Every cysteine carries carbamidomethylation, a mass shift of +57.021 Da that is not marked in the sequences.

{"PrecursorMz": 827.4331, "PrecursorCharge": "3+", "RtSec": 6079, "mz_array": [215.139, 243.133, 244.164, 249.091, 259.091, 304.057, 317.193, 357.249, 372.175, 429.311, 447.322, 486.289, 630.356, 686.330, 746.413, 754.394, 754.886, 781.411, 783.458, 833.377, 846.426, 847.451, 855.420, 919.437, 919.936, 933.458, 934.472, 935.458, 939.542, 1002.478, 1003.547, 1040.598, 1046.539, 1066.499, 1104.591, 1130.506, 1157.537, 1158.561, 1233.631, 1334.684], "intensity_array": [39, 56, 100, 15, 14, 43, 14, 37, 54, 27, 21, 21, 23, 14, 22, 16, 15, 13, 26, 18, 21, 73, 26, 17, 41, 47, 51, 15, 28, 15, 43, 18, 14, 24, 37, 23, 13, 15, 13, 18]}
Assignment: IEELGGSISFLTETGVTM(ox)IELPK (very high, 99%)
Chemical formula: C110H182N24O38S
Calculated monoisotopic mass: 2479.2768 Da
Explained peaks: y2 (244.164), y7 (847.451), b2 (243.133), b3 (372.175), y9 (1003.547), a2 (215.139), y10 (1104.591), y3 (357.249), y9-CH4SO (939.542), y7-CH4SO (783.458), y6 (746.413), y4 (486.289), y10-CH4SO (1040.598), y12 (1334.684), internal-TM(ox) (249.091), b7 (686.330), y20-NH3^2 (1046.539), internal-EE (259.091), y11 (1233.631), b8-H2O (781.411)

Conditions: This sample is of Toxoplasma gondii origin. Digestion enzyme: trypsin. Spectra from Q Exactive HF.